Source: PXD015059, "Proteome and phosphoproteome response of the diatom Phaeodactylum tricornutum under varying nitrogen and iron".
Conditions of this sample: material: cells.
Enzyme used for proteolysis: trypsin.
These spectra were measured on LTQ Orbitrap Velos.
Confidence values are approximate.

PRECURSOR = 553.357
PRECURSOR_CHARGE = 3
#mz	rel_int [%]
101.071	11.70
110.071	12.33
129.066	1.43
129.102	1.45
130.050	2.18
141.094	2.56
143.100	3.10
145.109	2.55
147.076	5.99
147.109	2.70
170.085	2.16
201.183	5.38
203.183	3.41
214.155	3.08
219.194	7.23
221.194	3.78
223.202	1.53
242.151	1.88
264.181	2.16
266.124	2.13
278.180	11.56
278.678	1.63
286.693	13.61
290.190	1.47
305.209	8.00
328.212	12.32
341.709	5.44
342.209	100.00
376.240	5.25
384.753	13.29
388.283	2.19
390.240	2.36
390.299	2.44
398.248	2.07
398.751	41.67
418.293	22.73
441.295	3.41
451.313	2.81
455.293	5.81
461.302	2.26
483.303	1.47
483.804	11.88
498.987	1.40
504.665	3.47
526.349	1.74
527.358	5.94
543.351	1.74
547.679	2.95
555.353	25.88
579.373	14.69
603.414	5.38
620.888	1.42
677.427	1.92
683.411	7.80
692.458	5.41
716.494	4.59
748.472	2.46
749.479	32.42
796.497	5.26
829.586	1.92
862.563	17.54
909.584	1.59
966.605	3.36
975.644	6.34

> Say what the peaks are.
- 147.08: y1
- 579.37: y2
- 290.19: y2(2+)
- 692.46: y3
- 749.48: y4
- 862.56: y5
- 975.64: y6
- 620.89: y8(2+)
- 418.29: b1
- 555.35: b2
- 278.18: b2(2+)
- 683.41: b3
- 342.21: b3(2+)
- 796.50: b4
- 398.75: b4(2+)
- 909.58: b5
- 455.29: b5(2+)
- 966.61: b6
- 483.80: b6(2+)
- 129.07: y1-H2O
- 130.05: y1-NH3
- 390.24: b4-NH3(2+)
- 390.30: a1
- 527.36: a2
- 547.68: parent-NH3(3+)
- 214.16: internal-QL-CO
- 242.15: internal-QL
- 266.12: internal-HQ
- 603.41: internal-GLK(+304.21)
- 716.49: internal-LGLK(+304.21)
- 101.07: imm Q
- 110.07: imm H
- 305.21: intact tag

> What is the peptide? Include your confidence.
(+304.21)-LHQLLGLK(+304.21)Q - 0.99